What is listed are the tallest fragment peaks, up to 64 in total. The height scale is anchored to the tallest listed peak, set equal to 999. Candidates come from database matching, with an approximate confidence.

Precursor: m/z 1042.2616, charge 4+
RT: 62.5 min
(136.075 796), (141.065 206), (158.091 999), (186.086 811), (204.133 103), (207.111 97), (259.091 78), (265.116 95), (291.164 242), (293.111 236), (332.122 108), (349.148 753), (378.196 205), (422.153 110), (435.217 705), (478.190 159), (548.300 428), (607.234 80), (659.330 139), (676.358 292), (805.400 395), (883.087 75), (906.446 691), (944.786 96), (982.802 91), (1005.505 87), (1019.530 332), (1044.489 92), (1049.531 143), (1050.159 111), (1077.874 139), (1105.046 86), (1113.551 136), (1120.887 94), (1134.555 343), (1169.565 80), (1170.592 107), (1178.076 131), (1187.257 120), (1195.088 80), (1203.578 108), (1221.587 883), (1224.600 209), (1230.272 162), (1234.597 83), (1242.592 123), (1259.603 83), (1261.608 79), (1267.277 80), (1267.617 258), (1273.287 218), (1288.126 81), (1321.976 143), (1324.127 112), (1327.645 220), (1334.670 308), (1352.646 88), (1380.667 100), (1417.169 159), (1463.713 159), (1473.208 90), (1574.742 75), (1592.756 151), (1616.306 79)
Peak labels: 204.13 -> y2, 291.16 -> y3, 378.20 -> y4, 435.22 -> y5, 548.30 -> y6, 676.36 -> y7, 805.40 -> y8, 906.45 -> y9, 1019.53 -> y10, 1134.56 -> y11, 1221.59 -> y12, 1334.67 -> y13, 1463.71 -> y14, 1592.76 -> y15, 1187.26 -> y31 3+, 1230.27 -> y32 3+, 1273.29 -> y33 3+, 1327.65 -> y34 3+, 186.09 -> b2, 349.15 -> b3, 478.19 -> b4, 607.23 -> b5, 944.79 -> b23 3+, 1473.21 -> b24 2+, 659.33 -> y7-NH3, 1203.58 -> y12-H2O, 1574.74 -> y15-H2O, 332.12 -> b3-NH3, 158.09 -> a2, 259.09 -> int EE, 265.12 -> int YE-CO, 293.11 -> int YE, 422.15 -> int YEE, 136.08 -> Y immonium
ID: NAYEESLEHLETFKRENKNLQEEISDLTEQLGSSGK (secure, 99%)
Mass error: +2.1 ppm
Taxon: Homo sapiens
Observed mass: 4165.017 Da
Residues whose order the peaks leave open: N1-A2, S6-Q21, G35-K36

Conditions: Organism of origin: Homo sapiens. The sample: clinical group: histologically normal; time: fetal; material: heart; extract: basic reversed-phase peptide fractionation; method: basic reversed-phase fractionation, LTQ Orbitrap Elite; fraction: 05. Peptides were generated by digestion with trypsin. For these spectra the fragmentation method was HCD.